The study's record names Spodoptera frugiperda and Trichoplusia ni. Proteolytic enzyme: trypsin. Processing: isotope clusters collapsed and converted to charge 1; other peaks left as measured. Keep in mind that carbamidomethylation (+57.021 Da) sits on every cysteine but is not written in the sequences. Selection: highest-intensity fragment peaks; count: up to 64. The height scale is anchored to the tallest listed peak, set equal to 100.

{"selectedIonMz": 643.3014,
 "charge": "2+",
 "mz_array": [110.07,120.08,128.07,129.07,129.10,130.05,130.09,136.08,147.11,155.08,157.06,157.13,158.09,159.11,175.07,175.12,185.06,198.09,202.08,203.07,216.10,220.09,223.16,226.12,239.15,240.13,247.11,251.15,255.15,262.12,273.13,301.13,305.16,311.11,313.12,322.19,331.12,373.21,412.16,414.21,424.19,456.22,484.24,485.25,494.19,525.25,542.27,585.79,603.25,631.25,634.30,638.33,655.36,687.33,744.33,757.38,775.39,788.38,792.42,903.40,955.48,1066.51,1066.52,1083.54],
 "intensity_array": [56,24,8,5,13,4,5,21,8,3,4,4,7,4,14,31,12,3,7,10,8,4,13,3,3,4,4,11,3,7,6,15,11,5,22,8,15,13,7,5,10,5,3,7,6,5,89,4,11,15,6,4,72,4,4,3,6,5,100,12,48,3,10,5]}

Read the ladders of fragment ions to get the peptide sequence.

At charge 2+, a precursor m/z of 643.3014 gives a neutral mass of 1284.588 Da.

For the y series, read from the C-terminus and start from water plus a proton (19.018):
y1 175.12: +156.10 = R
y2 322.19: +147.07 = F
y3 485.25: +163.06 = Y
y4 542.27: +57.02 = G
y5 655.36: +113.09 = L/I
y6 792.42: +137.06 = H
y7 955.48: +163.06 = Y
y8 1083.54: +128.06 = Q
Last y ion to MH+: 202.06 = a gap (could be D + S, in either order)

Reading from the N-terminal end, the b series starts at a proton (1.007):
b2 203.07: +202.06 = a gap (could be A + M, or D + S, in either order)
b3 331.12: +128.05 = Q
b4 494.19: +163.07 = Y
b5 631.25: +137.06 = H
b6 744.33: +113.08 = L/I

What the steps support is <202.06>QYHLGYFR; they leave the rest open. Leu and Ile weigh the same, so both are written L.

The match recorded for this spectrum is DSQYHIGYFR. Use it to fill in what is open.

- DS: calculated 202.059, observed 202.06
The peptide's calculated mass is 1284.589 Da.

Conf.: 99%
Fragment ions: {"175.12": "y1", "322.19": "y2", "485.25": "y3", "542.27": "y4", "655.36": "y5", "792.42": "y6", "955.48": "y7", "1083.54": "y8", "585.79": "y9²⁺", "203.07": "b2", "331.12": "b3", "494.19": "b4", "631.25": "b5", "744.33": "b6", "158.09": "y1-NH3", "305.16": "y2-NH3", "525.25": "y4-NH3", "638.33": "y5-NH3", "775.39": "y6-NH3", "1066.51": "y8-NH3", "185.06": "b2-H2O", "313.12": "b3-H2O", "175.07": "a2", "634.30": "precursor-H2O²⁺", "198.09": "internal SQ-H2O", "216.10": "internal SQ", "223.16": "internal HI-CO", "251.15": "internal HI", "273.13": "internal YH-CO", "301.13": "internal YH", "414.21": "internal YHI", "110.07": "Imm-H", "120.08": "Imm-F", "136.08": "Imm-Y"}